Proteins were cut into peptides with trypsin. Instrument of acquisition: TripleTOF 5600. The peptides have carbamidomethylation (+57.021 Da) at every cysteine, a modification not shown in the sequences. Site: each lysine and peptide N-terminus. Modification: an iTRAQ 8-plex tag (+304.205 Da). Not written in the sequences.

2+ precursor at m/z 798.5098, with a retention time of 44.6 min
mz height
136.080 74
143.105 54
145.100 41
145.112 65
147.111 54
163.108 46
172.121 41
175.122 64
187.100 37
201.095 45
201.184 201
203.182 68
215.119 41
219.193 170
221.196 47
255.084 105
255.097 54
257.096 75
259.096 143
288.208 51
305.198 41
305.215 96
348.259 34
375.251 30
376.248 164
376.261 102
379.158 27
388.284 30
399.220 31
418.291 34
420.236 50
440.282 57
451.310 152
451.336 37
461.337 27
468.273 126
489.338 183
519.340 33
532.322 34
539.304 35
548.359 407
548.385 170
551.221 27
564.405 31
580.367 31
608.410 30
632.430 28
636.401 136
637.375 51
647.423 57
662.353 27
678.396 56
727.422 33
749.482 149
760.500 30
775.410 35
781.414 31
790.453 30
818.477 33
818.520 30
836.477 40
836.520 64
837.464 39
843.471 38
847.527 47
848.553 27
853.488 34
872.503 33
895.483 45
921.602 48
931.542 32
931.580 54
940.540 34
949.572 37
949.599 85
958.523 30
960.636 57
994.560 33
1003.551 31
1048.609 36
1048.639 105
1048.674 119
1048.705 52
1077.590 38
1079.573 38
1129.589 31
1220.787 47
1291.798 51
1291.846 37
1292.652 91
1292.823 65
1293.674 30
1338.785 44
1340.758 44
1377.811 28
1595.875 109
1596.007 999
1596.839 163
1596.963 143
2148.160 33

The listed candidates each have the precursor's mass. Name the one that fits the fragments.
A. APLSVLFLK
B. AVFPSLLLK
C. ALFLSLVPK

C, which is ALFLSLVPK. The matched b and y ions number 4 for A, 4 for B and 10 for C.

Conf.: confident
Identified fragments: 348.259 is a1; 376.248 is b1; 451.310 is y1; 461.337 is a2; 489.338 is b2; 608.410 is a3; 636.401 is b3; 749.482 is b4; 818.520 is b5-18; 836.520 is b5; 921.602 is a6; 931.580 is b6-18; 949.599 is b6; 960.636 is y6; 1048.674 is b7; 1220.787 is y8